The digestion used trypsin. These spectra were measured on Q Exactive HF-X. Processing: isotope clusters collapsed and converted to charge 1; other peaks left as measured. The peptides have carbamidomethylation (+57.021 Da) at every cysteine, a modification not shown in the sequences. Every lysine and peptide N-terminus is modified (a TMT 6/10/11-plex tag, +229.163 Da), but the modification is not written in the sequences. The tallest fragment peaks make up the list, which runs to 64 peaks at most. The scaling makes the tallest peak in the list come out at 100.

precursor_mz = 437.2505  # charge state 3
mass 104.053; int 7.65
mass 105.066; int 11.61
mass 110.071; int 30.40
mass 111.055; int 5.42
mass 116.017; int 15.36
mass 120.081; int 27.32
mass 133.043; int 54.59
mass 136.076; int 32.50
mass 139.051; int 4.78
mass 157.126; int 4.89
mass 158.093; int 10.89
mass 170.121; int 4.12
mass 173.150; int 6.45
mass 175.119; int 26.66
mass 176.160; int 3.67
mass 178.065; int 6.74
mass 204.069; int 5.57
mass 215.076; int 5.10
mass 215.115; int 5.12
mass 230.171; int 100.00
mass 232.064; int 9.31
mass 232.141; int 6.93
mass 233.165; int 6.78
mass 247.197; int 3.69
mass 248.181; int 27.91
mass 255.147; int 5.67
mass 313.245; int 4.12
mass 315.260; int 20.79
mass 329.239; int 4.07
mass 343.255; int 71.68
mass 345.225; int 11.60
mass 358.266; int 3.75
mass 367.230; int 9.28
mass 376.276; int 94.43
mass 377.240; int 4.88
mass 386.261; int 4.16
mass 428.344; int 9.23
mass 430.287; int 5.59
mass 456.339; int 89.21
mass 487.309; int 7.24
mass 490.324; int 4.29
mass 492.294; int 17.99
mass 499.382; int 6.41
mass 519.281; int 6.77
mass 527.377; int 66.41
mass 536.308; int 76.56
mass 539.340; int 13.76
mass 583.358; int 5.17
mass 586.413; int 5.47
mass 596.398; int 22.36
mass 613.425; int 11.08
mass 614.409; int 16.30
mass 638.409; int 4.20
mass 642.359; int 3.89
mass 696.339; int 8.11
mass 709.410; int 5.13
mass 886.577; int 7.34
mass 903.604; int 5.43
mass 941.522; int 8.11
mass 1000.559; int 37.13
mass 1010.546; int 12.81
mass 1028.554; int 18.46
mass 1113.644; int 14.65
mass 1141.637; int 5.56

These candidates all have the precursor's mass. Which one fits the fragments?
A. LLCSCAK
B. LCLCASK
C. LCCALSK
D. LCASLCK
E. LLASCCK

E

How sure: high, 99%
Fragment assignments: 133.04 (imm(C(cam))), 230.17 (tag ion), 315.26 (a1), 343.26 (b1), 358.27 (y1-H2O), 376.28 (y1), 428.34 (a2), 456.34 (b2), 499.38 (a3), 519.28 (y2-NH3), 527.38 (b3), 536.31 (y2), 586.41 (a4), 596.40 (b4-H2O), 614.41 (b4), 696.34 (y3)